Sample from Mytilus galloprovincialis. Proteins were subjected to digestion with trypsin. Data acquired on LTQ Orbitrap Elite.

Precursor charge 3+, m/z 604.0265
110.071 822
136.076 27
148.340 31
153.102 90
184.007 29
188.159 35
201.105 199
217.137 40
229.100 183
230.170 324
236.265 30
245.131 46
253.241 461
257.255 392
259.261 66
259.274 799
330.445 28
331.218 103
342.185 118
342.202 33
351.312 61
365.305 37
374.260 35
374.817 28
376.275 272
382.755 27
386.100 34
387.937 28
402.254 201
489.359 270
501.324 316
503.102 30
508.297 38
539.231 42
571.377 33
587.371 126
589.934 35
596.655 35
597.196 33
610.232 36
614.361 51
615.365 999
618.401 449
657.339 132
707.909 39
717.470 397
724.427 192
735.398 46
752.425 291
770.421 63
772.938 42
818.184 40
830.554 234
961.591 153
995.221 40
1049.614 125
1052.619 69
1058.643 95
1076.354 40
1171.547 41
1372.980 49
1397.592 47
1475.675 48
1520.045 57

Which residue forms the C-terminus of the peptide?
Lysine, K.

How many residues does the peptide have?
Residues: 12.

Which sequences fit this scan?
(+229.16)-TAVNHPMLVELK(+229.16), 0.99

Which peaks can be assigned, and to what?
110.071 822 immonium H
136.076 27 unknown
148.340 31 unknown
153.102 90 unknown
184.007 29 unknown
188.159 35 unknown
201.105 199 int(PM-CO)
217.137 40 int(ML-CO)
229.100 183 int(PM)
230.170 324 whole tag
236.265 30 unknown
245.131 46 int(ML)
253.241 461 unknown
257.255 392 unknown
259.261 66 unknown
259.274 799 unknown
330.445 28 unknown
331.218 103 b1
342.185 118 int(PML)
342.202 33 int(LVE)
351.312 61 unknown
365.305 37 unknown
374.260 35 a2
374.817 28 unknown
376.275 272 y1
382.755 27 unknown
386.100 34 unknown
387.937 28 unknown
402.254 201 b2
489.359 270 y2
501.324 316 b3
503.102 30 unknown
508.297 38 unknown
539.231 42 unknown
571.377 33 unknown
587.371 126 a4
589.934 35 unknown
596.655 35 unknown
597.196 33 unknown
610.232 36 unknown
614.361 51 unknown
615.365 999 b4
618.401 449 y3
657.339 132 unknown
707.909 39 unknown
717.470 397 y4
724.427 192 a5
735.398 46 b5-NH3
752.425 291 b5
770.421 63 unknown
772.938 42 unknown
818.184 40 unknown
830.554 234 y5
961.591 153 y6
995.221 40 unknown
1049.614 125 unknown
1052.619 69 unknown
1058.643 95 y7
1076.354 40 unknown
1171.547 41 unknown
1372.980 49 unknown
1397.592 47 unknown
1475.675 48 unknown
1520.045 57 unknown